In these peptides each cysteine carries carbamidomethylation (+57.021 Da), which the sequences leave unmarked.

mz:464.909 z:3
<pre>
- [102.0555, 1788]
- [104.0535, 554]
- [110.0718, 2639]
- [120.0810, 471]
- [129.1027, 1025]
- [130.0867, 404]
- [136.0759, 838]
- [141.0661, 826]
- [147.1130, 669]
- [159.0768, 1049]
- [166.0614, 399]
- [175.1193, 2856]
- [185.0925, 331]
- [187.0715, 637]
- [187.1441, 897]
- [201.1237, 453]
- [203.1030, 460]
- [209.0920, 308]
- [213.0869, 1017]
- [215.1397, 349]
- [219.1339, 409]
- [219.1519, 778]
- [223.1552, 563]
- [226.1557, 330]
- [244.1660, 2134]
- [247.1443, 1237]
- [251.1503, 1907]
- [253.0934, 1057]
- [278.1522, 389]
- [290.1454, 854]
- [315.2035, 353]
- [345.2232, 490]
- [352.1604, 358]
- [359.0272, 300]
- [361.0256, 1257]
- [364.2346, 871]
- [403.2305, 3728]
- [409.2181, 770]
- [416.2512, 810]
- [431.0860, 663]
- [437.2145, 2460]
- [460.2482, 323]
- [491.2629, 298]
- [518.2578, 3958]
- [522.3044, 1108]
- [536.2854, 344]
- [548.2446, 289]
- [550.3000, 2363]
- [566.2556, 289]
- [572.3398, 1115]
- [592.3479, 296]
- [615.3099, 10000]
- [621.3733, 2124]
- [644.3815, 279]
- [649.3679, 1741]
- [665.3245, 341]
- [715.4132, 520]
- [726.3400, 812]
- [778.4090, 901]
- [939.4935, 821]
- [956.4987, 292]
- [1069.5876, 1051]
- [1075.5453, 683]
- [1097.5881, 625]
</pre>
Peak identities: 102.0555 immonium E; 110.0718 immonium H; 159.0768 a2; 175.1193 y1; 185.0925 int PD-CO; 187.0715 b2; 213.0869 int PD; 223.1552 int IH-CO; 251.1503 int IH; 290.1454 y2; 364.2346 int IHI; 403.2305 y3; 409.2181 a4; 437.2145 b4; 518.2578 y4; 522.3044 a5; 550.3000 b5; 615.3099 y5; 621.3733 a6; 649.3679 b6; 726.3400 y6-H2O; 778.4090 b7; 956.4987 y8; 1075.5453 y9-H2O
Likeliest peptide: GEIHIVEPDLDR, 0.99
Molecular formula: C60H97N17O21
Calculated monoisotopic mass: 1391.7045 Da
Share of listed intensity explained: 65%

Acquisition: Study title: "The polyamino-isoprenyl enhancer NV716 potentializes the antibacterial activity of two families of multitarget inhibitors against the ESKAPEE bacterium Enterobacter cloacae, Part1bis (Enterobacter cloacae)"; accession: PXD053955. The analysed material came from Enterobacter cloacae. Sample details: strain: ATCC 23355; material: cell lysate; extract: streptavidin enrichment of click-labelled proteins. Digestion of the proteins employed trypsin. Instrument for these spectra: Q Exactive Plus. The peak lists were processed by MaxQuant, which moves fragments of known charge to their 1+ m/z.